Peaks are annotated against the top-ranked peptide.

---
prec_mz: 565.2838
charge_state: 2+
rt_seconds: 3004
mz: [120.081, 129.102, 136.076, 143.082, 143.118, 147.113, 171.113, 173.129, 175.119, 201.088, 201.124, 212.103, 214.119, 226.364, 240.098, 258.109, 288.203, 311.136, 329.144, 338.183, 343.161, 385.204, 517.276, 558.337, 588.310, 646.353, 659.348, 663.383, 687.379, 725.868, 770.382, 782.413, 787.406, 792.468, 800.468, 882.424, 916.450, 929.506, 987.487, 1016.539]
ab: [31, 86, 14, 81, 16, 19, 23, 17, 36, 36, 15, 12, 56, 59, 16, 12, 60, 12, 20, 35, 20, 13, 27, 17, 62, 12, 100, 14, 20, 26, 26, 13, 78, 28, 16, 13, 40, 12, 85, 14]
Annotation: y1 at 175.119, y2 at 288.203, y4 at 517.276, y5 at 588.310, y6 at 659.348, y7 at 787.406, y8 at 916.450, y9 at 987.487, b1 at 143.082, b2 at 214.119, b3 at 343.161, y7-17 at 770.382, y7-18^2+ at 385.204, internal AE at 201.088, internal EQ-18 at 240.098, internal EQ at 258.109, internal AEQ-18 at 311.136, internal AEQ at 329.144
ID: (+43.01)-VAEQAANDLR
Match confidence: very likely, 85%
Modified residues: carbamylation on the N-terminus | Calculated monoisotopic mass: 1128.5524 Da | Precursor mass error: +0.6 ppm | Cleavages seen: 8 of 9 | Protein match: Myosin-14 (MYH14, Q7Z406) | Position in protein: 1553-1562 | Taxon: Homo sapiens | Precursor neutral mass: 1128.553 Da

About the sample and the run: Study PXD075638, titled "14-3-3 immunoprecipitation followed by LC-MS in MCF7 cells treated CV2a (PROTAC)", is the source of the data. The biological source of the sample is Homo sapiens. Sample conditions: strain: MCF7; material: cells; extract: pan-14-3-3 immunoprecipitation. The peptides come from proteins digested with trypsin. Acquisition details: instrument Orbitrap Exploris 480, fragmentation HCD.